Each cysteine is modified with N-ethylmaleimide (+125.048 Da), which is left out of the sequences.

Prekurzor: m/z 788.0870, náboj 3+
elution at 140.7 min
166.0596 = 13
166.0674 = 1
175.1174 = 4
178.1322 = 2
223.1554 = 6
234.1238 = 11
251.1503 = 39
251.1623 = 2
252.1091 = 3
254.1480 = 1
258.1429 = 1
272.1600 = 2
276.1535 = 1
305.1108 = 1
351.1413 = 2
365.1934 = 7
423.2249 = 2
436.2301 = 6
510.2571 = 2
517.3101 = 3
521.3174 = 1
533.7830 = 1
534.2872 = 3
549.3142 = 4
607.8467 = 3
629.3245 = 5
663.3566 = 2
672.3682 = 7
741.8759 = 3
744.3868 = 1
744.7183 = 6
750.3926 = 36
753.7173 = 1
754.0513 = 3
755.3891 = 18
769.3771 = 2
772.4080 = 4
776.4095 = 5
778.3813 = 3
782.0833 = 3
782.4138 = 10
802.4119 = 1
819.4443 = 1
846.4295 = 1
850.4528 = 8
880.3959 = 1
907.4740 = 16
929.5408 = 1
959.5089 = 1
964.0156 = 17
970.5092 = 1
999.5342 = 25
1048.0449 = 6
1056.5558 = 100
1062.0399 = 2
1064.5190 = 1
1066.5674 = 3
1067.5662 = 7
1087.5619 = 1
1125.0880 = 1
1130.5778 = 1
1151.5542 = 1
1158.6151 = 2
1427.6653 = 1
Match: IHNALNGVAEEREGLLETIQR - almost certain, 99%
PTMs: none
Theoretical neutral mass: 2361.2401 Da
Mass error: -0.4 ppm
Intensity explained: 74%
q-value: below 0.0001
Order not shown by the fragments: G7-V8, A9-E10, R12-E13, G14-L15, L16-E17, T18-Q20
Matched peaks: y19++ at 1056.5558; b2 at 251.1503; y20+++ at 750.3926; y18++ at 999.5342; y17++ at 964.0156; y16++ at 907.4740; precursor-NH3+++ at 782.4138; y15++ at 850.4528; b3 at 365.1934; y11++ at 672.3682; y19-NH3++ at 1048.0449; a2 at 223.1554; b4 at 436.2301; y5-NH3 at 629.3245; b5 at 549.3142; y13++ at 772.4080; y1 at 175.1174; int HN at 252.1091; precursor-H2O+++ at 782.0833; y10++ at 607.8467; y4 at 517.3101; b6 at 663.3566; a5 at 521.3174; y20++ at 1125.0880; b15++ at 802.4119; b8 at 819.4443; y8 at 929.5408
Probably mixed in: SALFAQINQGADITK (2+), giving b3 at 272.1600; y8 at 846.4295; y9 at 959.5089; y11 at 1158.6151

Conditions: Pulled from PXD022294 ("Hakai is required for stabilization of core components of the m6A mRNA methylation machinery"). Taxon: Drosophila melanogaster. Sample details: strain: S2R+; material: cells; genotype: control knockdown (lacZ dsRNA). The sample was digested using trypsin. Recorded with HCD fragmentation (instrument: Q Exactive Plus).